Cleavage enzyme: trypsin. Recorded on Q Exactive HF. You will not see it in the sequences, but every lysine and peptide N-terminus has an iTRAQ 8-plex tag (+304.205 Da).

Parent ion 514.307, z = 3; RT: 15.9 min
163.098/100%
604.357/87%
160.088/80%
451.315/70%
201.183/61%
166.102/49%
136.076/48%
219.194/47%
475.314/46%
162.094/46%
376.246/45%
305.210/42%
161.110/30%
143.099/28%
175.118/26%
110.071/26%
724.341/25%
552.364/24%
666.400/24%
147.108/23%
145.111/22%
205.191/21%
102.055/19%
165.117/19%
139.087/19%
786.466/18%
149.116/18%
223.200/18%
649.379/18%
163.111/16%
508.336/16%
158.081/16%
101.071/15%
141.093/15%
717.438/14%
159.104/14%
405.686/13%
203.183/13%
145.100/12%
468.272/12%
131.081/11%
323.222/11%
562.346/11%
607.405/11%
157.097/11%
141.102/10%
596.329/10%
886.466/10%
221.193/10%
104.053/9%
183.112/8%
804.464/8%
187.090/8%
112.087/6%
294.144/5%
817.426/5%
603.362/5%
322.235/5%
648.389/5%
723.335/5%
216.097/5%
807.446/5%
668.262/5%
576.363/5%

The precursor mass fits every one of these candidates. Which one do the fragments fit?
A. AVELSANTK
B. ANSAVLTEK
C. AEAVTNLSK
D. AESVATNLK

A, AVELSANTK. The number of matched b and y ions is 8 for A, 2 for B, 2 for C and 2 for D.

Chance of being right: 99%
Assigned peaks:
mz,ion
102.055,imm. E
305.210,whole tag
376.246,b(1)
451.315,y(1)
475.314,b(2)
552.364,y(2)
576.363,a(3)
604.357,b(3)
648.389,y(3)-H2O
649.379,y(3)-NH3
666.400,y(3)
717.438,b(4)
786.466,b(5)-H2O
804.464,b(5)
807.446,y(5)-NH3